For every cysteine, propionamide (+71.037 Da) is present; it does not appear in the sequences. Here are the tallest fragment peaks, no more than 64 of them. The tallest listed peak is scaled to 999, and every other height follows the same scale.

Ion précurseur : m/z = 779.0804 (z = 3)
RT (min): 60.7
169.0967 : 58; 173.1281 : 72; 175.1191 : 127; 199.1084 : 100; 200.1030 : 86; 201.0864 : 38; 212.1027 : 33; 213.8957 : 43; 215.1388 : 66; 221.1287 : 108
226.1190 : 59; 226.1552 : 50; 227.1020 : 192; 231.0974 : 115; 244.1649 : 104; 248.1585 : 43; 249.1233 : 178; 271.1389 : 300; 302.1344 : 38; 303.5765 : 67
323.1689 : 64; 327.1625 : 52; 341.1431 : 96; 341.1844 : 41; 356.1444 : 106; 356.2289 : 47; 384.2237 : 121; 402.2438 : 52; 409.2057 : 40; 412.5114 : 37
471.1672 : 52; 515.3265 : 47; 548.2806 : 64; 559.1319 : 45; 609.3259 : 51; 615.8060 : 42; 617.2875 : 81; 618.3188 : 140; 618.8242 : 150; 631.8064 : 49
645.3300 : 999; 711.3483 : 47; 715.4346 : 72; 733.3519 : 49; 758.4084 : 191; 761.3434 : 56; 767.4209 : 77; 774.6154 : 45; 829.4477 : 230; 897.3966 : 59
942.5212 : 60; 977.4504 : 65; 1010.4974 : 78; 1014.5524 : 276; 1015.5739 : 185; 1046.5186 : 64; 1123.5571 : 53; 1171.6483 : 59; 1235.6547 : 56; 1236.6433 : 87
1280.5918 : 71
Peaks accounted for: 175.12 = y1; 200.10 = b2; 271.14 = b3; 323.17 = y6^2; 327.16 = internal PQT; 341.14 = internal PEN; 356.23 = a4; 384.22 = b4; 548.28 = y5; 609.33 = b6; 645.33 = y6; 758.41 = y7; 829.45 = y8; 942.52 = y9; 1280.59 = b12
Top candidate: AQALPQTPENTELLAIPGSQTR
Certainty: 99%
Alternative assignments: none
Mods: none
Formula: C100H167N29O35
Calculated monoisotopic mass: 2334.2179 Da
Precursor mass error: +0.6 ppm
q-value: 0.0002
Source protein: Metal transporter (CNNM3, F1N293)
Position in protein: 700-721

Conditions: The sample was sourced from Bos taurus. Sample details: strain: German Holstein; material: kidney cortex and medulla; medium: total mixed ration, 15% crude protein. Protein digestion was performed with trypsin. Spectra from Q Exactive HF.